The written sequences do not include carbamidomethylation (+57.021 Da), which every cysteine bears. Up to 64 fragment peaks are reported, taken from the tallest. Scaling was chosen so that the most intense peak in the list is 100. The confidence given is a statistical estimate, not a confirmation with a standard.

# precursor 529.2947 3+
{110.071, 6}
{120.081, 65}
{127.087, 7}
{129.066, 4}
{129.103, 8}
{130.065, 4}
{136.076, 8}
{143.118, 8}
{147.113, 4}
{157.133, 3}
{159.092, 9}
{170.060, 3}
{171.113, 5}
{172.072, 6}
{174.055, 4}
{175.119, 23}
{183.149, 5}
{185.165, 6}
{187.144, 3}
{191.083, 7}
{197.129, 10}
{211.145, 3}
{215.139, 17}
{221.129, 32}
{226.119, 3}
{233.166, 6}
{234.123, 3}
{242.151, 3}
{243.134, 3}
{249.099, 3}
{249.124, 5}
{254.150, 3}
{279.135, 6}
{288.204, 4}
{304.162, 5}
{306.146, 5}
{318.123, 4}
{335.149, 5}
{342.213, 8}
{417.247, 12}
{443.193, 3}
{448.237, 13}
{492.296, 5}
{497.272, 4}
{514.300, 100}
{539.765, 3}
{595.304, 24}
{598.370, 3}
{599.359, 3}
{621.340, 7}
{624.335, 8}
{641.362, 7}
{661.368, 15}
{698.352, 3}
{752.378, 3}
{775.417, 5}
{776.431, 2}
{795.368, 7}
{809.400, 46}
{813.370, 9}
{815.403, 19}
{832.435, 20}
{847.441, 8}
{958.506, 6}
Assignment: GIK[Carbamyl]VEALGNFPIER
Chance of being right: 90%
Theoretical neutral mass: 1584.8624 Da
Mass error: -0.1 ppm
Matched intensity: 53%
Backbone bonds with an ion: 10 of 13
Measured neutral mass: 1584.862 Da
Order not shown by the fragments: G1-I2, V4-A6
Annotated peaks:
120.081: imm. F
143.118: a_2
171.113: b_2
172.072: internal GN
175.119: y_1
183.149: internal PI-CO
211.145: internal PI
215.139: internal IE-CO
242.151: internal ALG
243.134: internal IE
304.162: y_2
342.213: b_3
417.247: y_3
497.272: y_4-NH3
514.300: y_4
624.335: b_6-NH3
641.362: b_6
661.368: y_5
775.417: y_6
815.403: y_7-NH3
832.435: y_7

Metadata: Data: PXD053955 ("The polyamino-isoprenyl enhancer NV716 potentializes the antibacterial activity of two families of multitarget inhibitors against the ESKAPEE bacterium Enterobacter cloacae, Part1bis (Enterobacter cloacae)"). Sample species: Enterobacter cloacae. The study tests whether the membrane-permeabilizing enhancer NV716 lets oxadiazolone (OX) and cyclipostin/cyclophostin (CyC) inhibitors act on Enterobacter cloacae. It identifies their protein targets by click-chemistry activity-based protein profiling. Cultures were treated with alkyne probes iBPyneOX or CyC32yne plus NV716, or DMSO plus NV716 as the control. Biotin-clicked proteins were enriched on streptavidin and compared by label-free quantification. Proteolytic enzyme: trypsin. The mass spectrometer was Q Exactive Plus. Note that fragments of known charge are reported as if singly charged.